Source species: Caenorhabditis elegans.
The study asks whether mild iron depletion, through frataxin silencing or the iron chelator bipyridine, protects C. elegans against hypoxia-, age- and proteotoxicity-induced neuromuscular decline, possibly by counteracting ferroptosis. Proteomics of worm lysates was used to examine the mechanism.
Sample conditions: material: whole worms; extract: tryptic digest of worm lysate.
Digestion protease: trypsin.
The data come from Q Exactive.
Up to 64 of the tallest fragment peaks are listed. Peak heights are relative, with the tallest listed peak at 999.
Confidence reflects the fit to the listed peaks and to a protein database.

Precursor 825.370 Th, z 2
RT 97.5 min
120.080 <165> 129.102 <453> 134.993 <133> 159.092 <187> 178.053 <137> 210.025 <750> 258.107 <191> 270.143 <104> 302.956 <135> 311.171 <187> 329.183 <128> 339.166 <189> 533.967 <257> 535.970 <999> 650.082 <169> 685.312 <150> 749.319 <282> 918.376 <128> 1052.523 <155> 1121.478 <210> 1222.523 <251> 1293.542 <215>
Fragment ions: y6+ = 749.319, y8+ = 1121.478, y9+ = 1222.523, b3+ = 258.107, y1-H2O+ = 129.102, y7-NH3+ = 918.376, b4-H2O+ = 339.166, internal-GVAT = 329.183, imm. W = 159.092
Proposed peptide: EAGVATWWAC(+57.02)EQNK [fairly high]
PTMs: carbamidomethylation on C10
Monoisotopic mass: 1648.7304 Da
Intensity explained: 36%
Bond coverage: 4 of 13
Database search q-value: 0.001
Protein match: DUF19 domain-containing protein (nspg-9, O17954)
Location: 193-206
Stretches of unproven order: E1-G3, V4-A5, A9-K14